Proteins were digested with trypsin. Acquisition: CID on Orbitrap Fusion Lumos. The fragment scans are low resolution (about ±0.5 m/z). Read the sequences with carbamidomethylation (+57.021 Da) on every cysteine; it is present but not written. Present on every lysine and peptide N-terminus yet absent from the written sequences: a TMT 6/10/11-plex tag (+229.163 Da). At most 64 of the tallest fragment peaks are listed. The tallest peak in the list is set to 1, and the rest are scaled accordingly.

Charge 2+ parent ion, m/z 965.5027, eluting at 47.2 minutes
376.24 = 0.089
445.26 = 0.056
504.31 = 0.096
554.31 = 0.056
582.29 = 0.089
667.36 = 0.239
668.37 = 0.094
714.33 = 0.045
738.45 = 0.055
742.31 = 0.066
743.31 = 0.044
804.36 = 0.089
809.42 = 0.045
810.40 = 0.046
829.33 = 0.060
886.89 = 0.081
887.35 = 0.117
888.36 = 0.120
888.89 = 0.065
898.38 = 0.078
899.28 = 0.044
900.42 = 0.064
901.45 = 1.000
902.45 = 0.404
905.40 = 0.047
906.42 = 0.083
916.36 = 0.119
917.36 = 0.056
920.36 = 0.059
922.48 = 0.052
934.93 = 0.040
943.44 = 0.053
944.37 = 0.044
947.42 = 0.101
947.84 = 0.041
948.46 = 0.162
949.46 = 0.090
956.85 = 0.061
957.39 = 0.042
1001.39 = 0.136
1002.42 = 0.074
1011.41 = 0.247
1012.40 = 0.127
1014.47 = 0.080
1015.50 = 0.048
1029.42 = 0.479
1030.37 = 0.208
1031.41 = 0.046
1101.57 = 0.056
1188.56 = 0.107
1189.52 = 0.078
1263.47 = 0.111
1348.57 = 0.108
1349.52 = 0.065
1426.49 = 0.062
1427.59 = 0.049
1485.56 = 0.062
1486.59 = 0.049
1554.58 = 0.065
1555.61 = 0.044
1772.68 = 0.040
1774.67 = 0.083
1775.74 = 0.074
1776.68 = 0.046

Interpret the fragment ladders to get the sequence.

Precursor m/z 965.5027, charge 2+, neutral mass 1928.991 Da.

y ions, from the C-terminus, starting at water plus a proton (19.018):
y1 376.24: +357.22 = K(+229.16)
y2 504.31: +128.07 = Q
y3 667.36: +163.05 = Y
y4 804.36: +137.00 = H
y5 901.45: +97.09 = P
y6 1014.47: +113.02 = L/I
y7 1101.57: +87.10 = S
y8 1188.56: +86.99 = S
y9 1348.57: +160.01 = C(+57.02)
y10 1485.56: +136.99 = H
MH+ - last y ion: 444.44 = possibly N + T, or Q + S, after taking off the terminal +229.16

With a proton (1.007) as the starting point, the b ladder from the N-terminus reads:
b2 445.26: +444.25 = possibly N + T, or Q + S, after taking off the terminal +229.16
b3 582.29: +137.03 = H
b4 742.31: +160.02 = C(+57.02)
b5 829.33: +87.02 = S
b6 916.36: +87.03 = S
b7 1029.42: +113.06 = L/I
b9 1263.47: +234.05 = possibly A + Y, or F + S, or H + P, or M(+15.99) + S
b10 1426.49: +163.02 = Y
b11 1554.58: +128.09 = Q
From: last b ion; to: whole peptide (MH+ - H2O); difference: 357.41 = K(+229.16)

These steps get as far as <444.25>HCSSLPHYQK, leaving the gaps open. L is written for L/I.

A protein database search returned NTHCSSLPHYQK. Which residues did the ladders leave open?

Gap 444.25 -> (tmt)-NT (444.254)
The whole peptide comes to 1928.993 Da, against 1928.991 measured.

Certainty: 0.99
Labelled peaks: 376.24 y1; 445.26 b2; 504.31 y2; 554.31 a3; 582.29 b3; 667.36 y3; 668.37 y3 iso1; 714.33 a4; 742.31 b4; 804.36 y4; 829.33 b5; 888.36 a6; 898.38 b6-18; 901.45 y5; 902.45 y5 iso1; 916.36 b6; 917.36 b6 iso1; 1001.39 a7; 1011.41 b7-18; 1014.47 y6; 1015.50 y6 iso1; 1029.42 b7; 1030.37 b7 iso1; 1101.57 y7; 1188.56 y8; 1189.52 y8 iso1; 1263.47 b9; 1348.57 y9; 1349.52 y9 iso1; 1426.49 b10; 1427.59 b10 iso1; 1485.56 y10; 1486.59 y10 iso1; 1554.58 b11; 1555.61 b11 iso1